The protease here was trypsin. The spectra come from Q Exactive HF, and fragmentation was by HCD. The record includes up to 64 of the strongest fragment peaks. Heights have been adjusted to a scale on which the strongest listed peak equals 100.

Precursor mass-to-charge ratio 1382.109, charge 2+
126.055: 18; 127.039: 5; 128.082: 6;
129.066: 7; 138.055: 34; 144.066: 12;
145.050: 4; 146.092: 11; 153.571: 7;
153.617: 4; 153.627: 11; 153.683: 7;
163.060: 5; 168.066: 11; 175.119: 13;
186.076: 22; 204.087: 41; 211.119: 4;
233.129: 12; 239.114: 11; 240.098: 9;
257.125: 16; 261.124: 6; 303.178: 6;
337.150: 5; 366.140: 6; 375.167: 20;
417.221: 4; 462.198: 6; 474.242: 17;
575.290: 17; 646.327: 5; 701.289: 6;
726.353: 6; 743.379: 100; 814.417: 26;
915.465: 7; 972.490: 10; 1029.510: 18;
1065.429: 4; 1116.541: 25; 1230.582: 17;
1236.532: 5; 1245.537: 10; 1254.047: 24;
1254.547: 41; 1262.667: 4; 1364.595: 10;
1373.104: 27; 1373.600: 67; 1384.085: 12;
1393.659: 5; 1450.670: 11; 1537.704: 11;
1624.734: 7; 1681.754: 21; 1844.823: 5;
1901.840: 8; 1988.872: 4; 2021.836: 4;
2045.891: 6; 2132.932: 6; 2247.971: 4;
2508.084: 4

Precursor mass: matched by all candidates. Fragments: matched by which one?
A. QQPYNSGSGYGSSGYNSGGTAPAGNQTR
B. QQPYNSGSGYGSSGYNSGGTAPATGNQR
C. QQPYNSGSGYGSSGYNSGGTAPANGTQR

Choice B (QQPYNSGSGYGSSGYNSGGTAPATGNQR). Looking at matched b and y ions, we get 22 for A, 25 for B and 23 for C.

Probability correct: 0.99
Explained peaks: 175.119 [y1], 303.178 [y2], 417.221 [y3], 474.242 [y4], 575.290 [y5], 646.327 [y6], 743.379 [y7], 814.417 [y8], 915.465 [y9], 972.490 [y10], 1029.510 [y11], 1116.541 [y12], 1230.582 [y13], 1393.659 [y14], 1450.670 [y15], 1537.704 [y16], 1624.734 [y17], 1681.754 [y18], 1844.823 [y19], 1901.840 [y20], 1988.872 [y21], 2045.891 [y22], 2132.932 [y23], 1254.047 [y26^2], 257.125 [b2], 726.353 [y7-NH3], 1245.537 [y26-NH3^2], 239.114 [b2-H2O], 240.098 [b2-NH3], 337.150 [b3-NH3], 701.289 [b6-NH3], 1065.429 [b10-NH3], 1373.104 [prec-H2O^2], 1373.600 [prec-NH3^2], 233.129 [int(PY-CO)], 261.124 [int(PY)], 375.167 [int(PYN)], 462.198 [int(PYNS)], 1254.547 [y26^2+i]